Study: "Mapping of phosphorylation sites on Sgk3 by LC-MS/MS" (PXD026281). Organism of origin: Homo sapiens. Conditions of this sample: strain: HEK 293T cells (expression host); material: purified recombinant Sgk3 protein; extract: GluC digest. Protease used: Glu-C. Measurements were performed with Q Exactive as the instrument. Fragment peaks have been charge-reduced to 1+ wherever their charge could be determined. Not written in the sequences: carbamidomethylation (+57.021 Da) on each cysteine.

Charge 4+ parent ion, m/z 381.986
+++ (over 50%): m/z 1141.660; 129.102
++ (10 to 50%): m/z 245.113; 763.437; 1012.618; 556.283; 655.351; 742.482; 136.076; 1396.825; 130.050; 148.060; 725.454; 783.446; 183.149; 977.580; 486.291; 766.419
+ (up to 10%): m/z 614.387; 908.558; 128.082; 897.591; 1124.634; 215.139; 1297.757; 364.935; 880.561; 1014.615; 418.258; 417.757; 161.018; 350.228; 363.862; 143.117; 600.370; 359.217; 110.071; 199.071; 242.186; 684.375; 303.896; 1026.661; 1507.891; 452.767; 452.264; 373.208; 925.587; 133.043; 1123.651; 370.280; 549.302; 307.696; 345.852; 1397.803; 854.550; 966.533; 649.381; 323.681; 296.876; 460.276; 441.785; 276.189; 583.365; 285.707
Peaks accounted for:
130.050 → y1-H2O
148.060 → y1
245.113 → y2
307.696 → y5^2
370.280 → KKL internal
373.208 → y3
486.291 → y4
614.387 → y5
649.381 → y12^2
725.454 → y6-NH3
742.482 → y6
766.419 → b8-NH3
783.446 → b8
1297.757 → y12
1396.825 → y13
Likeliest peptide: KVAVRGGDKKLKPE 0.99
Mods: none | Matched intensity: 25% | Source protein: Obg-like ATPase 1 (OLA1, Q9NTK5) | Protein positions: 169-182 | Precursor neutral mass: 1523.915 Da